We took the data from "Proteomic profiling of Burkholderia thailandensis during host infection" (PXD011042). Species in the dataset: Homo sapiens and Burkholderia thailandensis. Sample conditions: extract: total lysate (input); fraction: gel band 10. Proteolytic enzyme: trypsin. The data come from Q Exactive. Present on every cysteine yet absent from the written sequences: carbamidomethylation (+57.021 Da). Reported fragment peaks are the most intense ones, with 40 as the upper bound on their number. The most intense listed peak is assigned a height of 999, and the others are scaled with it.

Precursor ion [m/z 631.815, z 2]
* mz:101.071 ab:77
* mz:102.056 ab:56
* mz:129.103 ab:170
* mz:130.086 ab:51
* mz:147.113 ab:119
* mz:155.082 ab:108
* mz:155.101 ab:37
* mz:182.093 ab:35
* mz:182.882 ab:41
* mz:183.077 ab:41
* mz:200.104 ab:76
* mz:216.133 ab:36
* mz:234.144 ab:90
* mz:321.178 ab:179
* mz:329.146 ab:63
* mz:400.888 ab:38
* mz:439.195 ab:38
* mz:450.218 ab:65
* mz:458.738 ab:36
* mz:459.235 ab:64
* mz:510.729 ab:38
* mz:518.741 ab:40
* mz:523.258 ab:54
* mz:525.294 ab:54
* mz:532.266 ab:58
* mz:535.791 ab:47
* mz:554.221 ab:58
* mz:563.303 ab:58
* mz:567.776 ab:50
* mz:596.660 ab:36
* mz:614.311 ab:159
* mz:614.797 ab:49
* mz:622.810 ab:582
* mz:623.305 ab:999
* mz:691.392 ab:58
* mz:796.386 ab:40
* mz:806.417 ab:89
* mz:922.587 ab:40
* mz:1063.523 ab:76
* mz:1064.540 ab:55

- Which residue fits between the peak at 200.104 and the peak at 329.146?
  The spacing of 129.042 matches glutamate (E), whose residue mass is 129.043.

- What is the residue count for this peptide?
  11 residues in total.

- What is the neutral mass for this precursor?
  M = (m/z − 1.00728) × 2 = 1261.615 Da.

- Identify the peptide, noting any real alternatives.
  QAEQDKLESSK
Match probability: 0.99

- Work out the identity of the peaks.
  147.113 [y1 +K], 234.144 [y2 +S], 321.178 [y3 +S], 450.218 [y4 +E], 563.303 [y5 +L], 691.392 [y6 +K], 806.417 [y7 +D], 1063.523 [y9 +EQ], 532.266 [y9++], 567.776 [y10++ +A], 200.104 [b2 +QA], 329.146 [b3 +E], 129.103 [y1-H2O], 130.086 [y1-NH3], 216.133 [y2-H2O], 458.738 [y8-H2O++], 459.235 [y8-NH3++], 523.258 [y9-H2O++], 182.093 [b2-H2O], 183.077 [b2-NH3], 439.195 [b4-H2O], 554.221 [b5-H2O], 796.386 [b7-NH3], 101.071 [a1], 622.810 [prec-H2O++], 623.305 [prec-NH3++], 102.056 [immonium E]

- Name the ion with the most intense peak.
  The ion prec-NH3++ accounts for m/z 623.305: the whole peptide after loss of ammonia.